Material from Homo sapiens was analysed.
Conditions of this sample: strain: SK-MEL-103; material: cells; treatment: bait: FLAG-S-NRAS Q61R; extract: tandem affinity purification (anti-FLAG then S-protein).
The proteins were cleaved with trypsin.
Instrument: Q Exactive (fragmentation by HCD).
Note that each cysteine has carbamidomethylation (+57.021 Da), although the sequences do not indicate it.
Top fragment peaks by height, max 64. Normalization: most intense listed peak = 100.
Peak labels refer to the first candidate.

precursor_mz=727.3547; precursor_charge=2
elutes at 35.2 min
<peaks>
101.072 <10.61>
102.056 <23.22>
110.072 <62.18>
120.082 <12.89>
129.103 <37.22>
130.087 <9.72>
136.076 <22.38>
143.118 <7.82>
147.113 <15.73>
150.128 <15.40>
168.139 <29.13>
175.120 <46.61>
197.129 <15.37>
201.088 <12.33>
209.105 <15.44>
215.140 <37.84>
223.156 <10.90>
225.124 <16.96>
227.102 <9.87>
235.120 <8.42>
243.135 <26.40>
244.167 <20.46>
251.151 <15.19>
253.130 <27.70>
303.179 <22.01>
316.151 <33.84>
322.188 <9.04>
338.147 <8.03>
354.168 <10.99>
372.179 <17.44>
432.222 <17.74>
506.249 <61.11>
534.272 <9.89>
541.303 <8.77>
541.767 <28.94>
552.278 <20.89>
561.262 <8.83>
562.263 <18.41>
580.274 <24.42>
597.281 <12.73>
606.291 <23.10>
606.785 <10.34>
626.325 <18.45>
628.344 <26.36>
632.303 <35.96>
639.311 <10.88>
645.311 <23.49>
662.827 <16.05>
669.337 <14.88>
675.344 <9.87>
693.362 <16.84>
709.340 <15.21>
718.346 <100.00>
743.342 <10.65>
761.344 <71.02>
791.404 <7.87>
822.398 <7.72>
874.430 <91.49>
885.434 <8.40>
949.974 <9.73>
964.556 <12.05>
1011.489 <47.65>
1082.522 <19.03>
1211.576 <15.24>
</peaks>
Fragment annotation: a1 = 102.056; imm H = 110.072; y1 = 175.120; EA internal = 201.088; AH internal = 209.105; a2 = 215.140; HL-CO internal = 223.156; b2-H2O = 225.124; b2 = 243.135; HL internal = 251.151; y3 = 303.179; AHL internal = 322.188; EAH internal = 338.147; b3-H2O = 354.168; b3 = 372.179; y4 = 432.222; y9 2+ = 506.249; y10 2+ = 541.767; a5 = 552.278; y5 = 561.262; b5-H2O = 562.263; b5 = 580.274; y11-H2O 2+ = 597.281; y11 2+ = 606.291; y6 = 632.303; y12 2+ = 662.827; b6-H2O = 675.344; b6 = 693.362; parent-H2O 2+ = 718.346; y7-H2O = 743.342; y7 = 761.344; b7 = 822.398; y8 = 874.430; y9 = 1011.489; y10 = 1082.522; y11 = 1211.576
Likeliest peptide: ELEAHLEAEEGAR - 99%
Calculated mass: 1452.6845 Da
Intensity explained: 69%
Precursor neutral mass: 1452.695 Da
Specificity: one end was not made by the enzyme
Order taken from the database: G11-A12